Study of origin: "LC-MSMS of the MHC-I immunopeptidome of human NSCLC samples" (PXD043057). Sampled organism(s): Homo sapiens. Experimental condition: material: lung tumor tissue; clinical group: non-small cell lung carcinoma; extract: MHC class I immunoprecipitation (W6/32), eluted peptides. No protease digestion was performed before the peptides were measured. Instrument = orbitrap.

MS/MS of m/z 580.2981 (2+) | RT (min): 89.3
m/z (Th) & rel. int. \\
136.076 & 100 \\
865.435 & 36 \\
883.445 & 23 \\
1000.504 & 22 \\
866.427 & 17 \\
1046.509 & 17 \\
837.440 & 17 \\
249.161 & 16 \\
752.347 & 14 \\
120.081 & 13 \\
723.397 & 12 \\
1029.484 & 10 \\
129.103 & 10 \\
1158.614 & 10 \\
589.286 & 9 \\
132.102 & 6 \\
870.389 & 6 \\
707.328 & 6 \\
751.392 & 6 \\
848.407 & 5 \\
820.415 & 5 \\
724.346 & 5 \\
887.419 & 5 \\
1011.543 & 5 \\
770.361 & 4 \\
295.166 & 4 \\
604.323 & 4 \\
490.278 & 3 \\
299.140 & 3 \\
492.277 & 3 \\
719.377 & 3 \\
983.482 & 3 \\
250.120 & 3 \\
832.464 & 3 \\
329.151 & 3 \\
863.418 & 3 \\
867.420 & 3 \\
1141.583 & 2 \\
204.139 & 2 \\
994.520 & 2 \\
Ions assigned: 132.102 y1 +L; 295.166 y2 +Y; 883.445 y7; 1046.509 y8 +Y; 490.278 b4; 604.323 b5 +N; 751.392 b6 +F; 865.435 b7 +N; 1029.484 y8-NH3; 848.407 b7-NH3; 249.161 a2; 723.397 a6; 837.440 a7; 120.081 imm(F); 136.076 imm(Y)
Possible identities:
- LYGRNFNYL: 99%
PTMs: none; Error: -0.5 ppm; Matched intensity: 65%; Cleavages seen: 7 of 8; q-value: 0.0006; Organism: Homo sapiens; Precursor neutral mass: 1158.582 Da